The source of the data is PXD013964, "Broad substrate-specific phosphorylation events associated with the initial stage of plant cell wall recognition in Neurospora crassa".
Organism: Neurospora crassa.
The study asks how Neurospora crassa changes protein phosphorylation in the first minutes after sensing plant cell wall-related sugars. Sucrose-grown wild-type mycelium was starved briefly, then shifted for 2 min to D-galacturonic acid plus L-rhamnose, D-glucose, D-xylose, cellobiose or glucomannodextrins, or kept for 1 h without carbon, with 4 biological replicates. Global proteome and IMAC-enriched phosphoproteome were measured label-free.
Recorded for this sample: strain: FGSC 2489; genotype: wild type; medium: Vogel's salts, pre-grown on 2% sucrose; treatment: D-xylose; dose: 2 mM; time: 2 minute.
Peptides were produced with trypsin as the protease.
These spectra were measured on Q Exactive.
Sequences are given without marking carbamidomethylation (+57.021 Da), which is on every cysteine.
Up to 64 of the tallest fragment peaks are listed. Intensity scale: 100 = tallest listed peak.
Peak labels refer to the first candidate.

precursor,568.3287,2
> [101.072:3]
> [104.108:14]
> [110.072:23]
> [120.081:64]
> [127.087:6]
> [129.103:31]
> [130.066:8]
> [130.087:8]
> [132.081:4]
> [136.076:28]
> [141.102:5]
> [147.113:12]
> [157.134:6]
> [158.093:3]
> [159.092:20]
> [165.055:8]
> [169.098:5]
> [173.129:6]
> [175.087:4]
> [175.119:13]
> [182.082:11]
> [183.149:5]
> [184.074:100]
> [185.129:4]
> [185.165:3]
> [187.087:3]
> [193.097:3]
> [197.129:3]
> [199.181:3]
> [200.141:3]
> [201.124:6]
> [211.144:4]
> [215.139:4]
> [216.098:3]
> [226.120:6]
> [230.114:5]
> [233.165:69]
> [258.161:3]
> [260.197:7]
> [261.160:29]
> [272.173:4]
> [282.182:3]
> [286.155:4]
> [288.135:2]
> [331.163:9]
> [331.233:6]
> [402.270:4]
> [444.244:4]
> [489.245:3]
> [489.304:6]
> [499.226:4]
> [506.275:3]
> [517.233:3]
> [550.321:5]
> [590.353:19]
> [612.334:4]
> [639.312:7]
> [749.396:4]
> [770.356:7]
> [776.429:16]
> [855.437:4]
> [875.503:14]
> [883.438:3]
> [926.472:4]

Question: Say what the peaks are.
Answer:
mz,ion
120.081,imm(F)
129.103,y1-H2O
130.087,y1-NH3
147.113,y1
157.134,internal-AI-CO
159.092,imm(W)
185.129,internal-AI
230.114,internal-SAA
233.165,a2
258.161,internal-VW-CO
260.197,y2
261.160,b2
286.155,internal-VW
288.135,internal-WT
331.163,internal-TSAA
331.233,y3
402.270,y4
489.304,y5
590.353,y6
776.429,y7
875.503,y8

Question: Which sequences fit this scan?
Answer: FIVWTSAAIK (firm, 99%)

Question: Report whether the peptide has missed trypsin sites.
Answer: None were missed.

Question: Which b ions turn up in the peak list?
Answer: b2.